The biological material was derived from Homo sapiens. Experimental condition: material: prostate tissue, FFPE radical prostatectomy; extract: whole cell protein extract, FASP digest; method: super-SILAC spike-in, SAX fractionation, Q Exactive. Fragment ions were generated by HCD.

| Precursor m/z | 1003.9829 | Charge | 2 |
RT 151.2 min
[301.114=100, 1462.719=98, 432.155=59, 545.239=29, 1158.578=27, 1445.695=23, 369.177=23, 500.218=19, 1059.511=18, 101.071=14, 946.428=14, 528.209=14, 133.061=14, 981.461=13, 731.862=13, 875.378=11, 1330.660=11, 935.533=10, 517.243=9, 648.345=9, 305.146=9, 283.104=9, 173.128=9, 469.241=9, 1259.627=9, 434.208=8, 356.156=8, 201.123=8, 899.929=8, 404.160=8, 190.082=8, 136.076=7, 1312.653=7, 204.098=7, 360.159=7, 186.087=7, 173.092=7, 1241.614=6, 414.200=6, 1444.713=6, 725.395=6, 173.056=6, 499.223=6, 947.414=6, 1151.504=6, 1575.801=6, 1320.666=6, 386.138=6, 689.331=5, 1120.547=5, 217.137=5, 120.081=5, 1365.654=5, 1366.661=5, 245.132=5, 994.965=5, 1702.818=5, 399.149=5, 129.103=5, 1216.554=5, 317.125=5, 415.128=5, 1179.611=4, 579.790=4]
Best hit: DGQMLPGEDEPLHALVTAN
Conf.: 99%
Next best: none
Monoisotopic mass: 2005.9415 Da | Precursor error: +4.9 ppm | Explained intensity: 64% | Species: Homo sapiens | Measured neutral mass: 2005.951 Da | Order not shown by the fragments: D1-G2, G7-E8, D9-E10, P11-L12, H13-V16
Fragment annotation:
y(1): 133.061
y(2): 204.098
y(3): 305.146
y(7): 725.395
y(9): 935.533
y(11): 1179.611
y(13): 1365.654
y(14): 1462.719
y(14)^2: 731.862
y(15): 1575.801
b(2): 173.056
b(3): 301.114
b(4): 432.155
b(5): 545.239
b(16): 1702.818
y(2)-H2O: 186.087
y(14)-H2O: 1444.713
y(14)-NH3: 1445.695
b(3)-H2O: 283.104
b(4)-NH3: 415.128
b(5)-NH3: 528.209
a(4): 404.160
a(5): 517.243
p-H2O^2: 994.965
int(TA): 173.092
int(VT-CO): 173.128
int(VT): 201.123
int(ML-CO): 217.137
int(ML): 245.132
int(PGED): 399.149
imm. Q: 101.071
y(13) M+1: 1366.661